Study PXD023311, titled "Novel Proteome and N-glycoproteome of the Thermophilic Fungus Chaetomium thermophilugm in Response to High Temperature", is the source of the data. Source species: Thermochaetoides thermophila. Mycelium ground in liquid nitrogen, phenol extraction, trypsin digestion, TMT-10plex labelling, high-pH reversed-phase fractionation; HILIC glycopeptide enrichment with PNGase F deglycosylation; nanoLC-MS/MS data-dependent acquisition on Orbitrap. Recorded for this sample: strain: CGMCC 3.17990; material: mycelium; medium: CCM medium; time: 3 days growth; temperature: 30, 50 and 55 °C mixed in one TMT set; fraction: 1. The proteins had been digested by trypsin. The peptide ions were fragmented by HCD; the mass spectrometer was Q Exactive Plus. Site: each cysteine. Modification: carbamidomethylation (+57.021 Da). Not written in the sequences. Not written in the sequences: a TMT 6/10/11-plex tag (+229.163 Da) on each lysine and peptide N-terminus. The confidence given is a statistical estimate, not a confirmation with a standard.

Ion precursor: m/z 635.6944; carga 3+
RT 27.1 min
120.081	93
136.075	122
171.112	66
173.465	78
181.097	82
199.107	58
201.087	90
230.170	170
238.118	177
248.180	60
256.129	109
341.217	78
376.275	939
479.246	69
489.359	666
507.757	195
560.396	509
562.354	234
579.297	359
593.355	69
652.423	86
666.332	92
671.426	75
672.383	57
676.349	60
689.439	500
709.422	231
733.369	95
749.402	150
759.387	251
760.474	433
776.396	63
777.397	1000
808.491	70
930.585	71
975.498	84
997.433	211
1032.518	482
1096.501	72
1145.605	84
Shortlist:
1) GYEPTPTGLAEALK (near certain, 99%)
Modified residues: only the fixed ones | Elemental formula: C81[13C]8H143N17[15N]2O26 | Theoretical neutral mass: 1904.0661 Da | Error: -2.5 ppm | Share of listed intensity explained: 78% | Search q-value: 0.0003 | Organism: Chaetomium thermophilum | Observed mass: 1904.061 Da
Peak identities: 376.275 [y1], 489.359 [y2], 560.396 [y3], 689.439 [y4], 760.474 [y5], 930.585 [y7], 579.297 [b3], 676.349 [b4], 777.397 [b5], 975.498 [b7], 1032.518 [b8], 1145.605 [b9], 671.426 [y4-H2O], 759.387 [b5-H2O], 749.402 [a5], 171.112 [GL internal], 181.097 [PT-H2O internal], 199.107 [PT internal], 201.087 [AE internal], 238.118 [PTG-H2O internal], 256.129 [PTG internal], 136.075 [Imm-Y], 230.170 [whole tag]